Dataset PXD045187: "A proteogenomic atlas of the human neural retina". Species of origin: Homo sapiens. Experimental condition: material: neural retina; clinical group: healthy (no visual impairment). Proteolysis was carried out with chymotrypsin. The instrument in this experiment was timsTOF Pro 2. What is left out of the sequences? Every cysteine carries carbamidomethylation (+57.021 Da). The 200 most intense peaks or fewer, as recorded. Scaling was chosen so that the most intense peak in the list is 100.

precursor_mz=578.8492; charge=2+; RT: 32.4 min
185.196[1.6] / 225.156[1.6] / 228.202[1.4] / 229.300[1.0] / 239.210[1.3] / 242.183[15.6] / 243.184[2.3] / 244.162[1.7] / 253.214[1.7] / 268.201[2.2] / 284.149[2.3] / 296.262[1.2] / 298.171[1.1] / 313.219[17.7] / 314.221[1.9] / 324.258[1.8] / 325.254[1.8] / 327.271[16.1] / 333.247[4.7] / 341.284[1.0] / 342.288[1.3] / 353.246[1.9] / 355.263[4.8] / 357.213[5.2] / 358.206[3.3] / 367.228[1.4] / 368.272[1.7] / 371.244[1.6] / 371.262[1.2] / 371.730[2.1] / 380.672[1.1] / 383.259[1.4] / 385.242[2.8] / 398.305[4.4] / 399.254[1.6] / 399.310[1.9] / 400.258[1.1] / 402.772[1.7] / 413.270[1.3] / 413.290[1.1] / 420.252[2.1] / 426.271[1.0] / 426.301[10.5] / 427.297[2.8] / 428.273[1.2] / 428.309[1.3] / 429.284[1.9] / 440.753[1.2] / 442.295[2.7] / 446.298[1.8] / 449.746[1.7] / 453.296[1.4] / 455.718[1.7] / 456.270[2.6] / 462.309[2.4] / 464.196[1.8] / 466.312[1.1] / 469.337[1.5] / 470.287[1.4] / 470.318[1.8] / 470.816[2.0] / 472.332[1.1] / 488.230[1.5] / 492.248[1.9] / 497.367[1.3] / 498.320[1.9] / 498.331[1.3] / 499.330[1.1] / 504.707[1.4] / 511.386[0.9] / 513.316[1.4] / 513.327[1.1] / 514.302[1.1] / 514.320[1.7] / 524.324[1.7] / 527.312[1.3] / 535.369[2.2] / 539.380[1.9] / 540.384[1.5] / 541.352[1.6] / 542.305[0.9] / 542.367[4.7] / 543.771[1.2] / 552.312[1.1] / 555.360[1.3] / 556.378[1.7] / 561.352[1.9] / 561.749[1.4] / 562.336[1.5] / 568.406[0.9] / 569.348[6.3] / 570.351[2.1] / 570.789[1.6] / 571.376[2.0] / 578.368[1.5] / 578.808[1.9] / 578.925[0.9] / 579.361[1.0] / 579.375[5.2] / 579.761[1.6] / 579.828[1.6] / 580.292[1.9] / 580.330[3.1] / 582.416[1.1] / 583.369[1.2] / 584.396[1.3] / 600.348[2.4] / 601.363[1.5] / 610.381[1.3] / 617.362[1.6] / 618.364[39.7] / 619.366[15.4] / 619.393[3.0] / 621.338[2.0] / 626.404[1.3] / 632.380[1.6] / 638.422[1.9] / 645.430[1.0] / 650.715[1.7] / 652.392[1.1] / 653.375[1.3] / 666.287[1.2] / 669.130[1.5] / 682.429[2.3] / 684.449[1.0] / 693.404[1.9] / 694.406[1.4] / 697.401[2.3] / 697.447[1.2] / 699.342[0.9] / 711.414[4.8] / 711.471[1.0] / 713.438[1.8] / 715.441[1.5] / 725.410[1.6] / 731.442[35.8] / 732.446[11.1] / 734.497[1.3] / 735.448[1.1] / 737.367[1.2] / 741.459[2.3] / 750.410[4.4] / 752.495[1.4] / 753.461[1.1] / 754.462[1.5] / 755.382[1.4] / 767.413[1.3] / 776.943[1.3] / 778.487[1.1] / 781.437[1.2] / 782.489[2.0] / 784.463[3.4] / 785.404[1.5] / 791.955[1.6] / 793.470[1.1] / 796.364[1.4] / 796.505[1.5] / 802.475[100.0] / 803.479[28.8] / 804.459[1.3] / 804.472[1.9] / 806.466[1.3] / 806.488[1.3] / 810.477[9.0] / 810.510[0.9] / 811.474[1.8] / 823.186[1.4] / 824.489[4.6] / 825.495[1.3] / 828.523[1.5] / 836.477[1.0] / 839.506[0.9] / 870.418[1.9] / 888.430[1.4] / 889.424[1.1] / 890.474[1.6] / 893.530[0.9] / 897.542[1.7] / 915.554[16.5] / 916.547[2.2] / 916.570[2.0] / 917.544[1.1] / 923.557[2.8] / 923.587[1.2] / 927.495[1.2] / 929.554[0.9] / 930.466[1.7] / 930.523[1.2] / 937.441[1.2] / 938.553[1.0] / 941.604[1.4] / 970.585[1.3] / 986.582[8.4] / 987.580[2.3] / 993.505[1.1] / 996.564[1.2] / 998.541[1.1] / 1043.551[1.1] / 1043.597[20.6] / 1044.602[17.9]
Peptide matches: {"IGAIAIGDLVKS": "almost certain"}
Modifications: none
Calculated mass: 1155.6863 Da
Precursor error: -2.1 ppm
Share of listed intensity explained: 50%
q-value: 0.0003
Source protein: T-complex protein 1 subunit beta (CCT2, P78371)
Protein's organism: Homo sapiens
Measured neutral mass: 1155.684 Da
Termini: one end was not made by the enzyme
Residues whose order the peaks leave open: G7-D8, K11-S12
What each peak is: 357.213 = y7-H2O++, 426.271 = b5, 428.273 = y4-H2O, 429.284 = y4-NH3, 446.298 = y4, 513.316 = y11-H2O++, 600.348 = y6-H2O, 618.364 = y6, 619.366 = y6 iso1, 693.404 = b8-H2O, 694.406 = b8-H2O iso1, 711.414 = b8, 713.438 = y7-H2O, 731.442 = y7, 732.446 = y7 iso1, 784.463 = y8-H2O, 796.505 = a9, 802.475 = y8, 803.479 = y8 iso1, 804.472 = y8 iso2, 806.488 = b9-H2O, 824.489 = b9, 825.495 = b9 iso1, 897.542 = y9-H2O, 915.554 = y9, 916.547 = y9 iso1, 916.570 = y9 iso1, 917.544 = y9 iso2, 923.557 = b10, 986.582 = y10, 987.580 = y10 iso1, 1043.597 = y11, 1044.602 = y11 iso1